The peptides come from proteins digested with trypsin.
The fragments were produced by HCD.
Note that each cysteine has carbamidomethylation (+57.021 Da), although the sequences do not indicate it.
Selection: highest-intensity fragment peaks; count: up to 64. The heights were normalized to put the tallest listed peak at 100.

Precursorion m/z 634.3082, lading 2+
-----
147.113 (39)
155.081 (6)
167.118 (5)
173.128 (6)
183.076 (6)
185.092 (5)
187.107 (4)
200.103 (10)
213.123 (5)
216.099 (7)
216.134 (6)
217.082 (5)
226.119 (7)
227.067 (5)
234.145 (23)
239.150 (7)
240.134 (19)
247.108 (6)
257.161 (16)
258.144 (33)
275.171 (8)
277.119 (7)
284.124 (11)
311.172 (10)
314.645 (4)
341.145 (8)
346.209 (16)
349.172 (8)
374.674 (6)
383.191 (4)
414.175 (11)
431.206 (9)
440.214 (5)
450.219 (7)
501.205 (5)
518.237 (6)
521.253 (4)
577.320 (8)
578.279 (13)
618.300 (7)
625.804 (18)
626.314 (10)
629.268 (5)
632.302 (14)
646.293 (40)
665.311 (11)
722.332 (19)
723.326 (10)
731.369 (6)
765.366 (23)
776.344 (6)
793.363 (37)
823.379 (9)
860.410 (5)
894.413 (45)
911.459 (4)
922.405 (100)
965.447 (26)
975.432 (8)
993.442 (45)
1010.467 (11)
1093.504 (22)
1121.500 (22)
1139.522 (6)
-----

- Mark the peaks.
  147.11 y1, 275.17 y2, 346.21 y3, 431.21 b3, 518.24 b4, 646.29 b5, 793.36 b6, 922.41 b7, 993.44 b8, 1121.50 b9, 257.16 y2-H2O, 258.14 y2-NH3, 414.18 b3-NH3, 501.21 b4-NH3, 629.27 b5-NH3, 314.65 b5-H2O²⁺, 776.34 b6-NH3, 975.43 b8-H2O, 247.11 a2, 618.30 a5, 765.37 a6, 894.41 a7, 965.45 a8, 1093.50 a9, 200.10 internal-AQ, 216.10 internal-SQ, 277.12 internal-FE

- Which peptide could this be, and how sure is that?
  (pyro)-QYRSQFEAQK - secure, 99%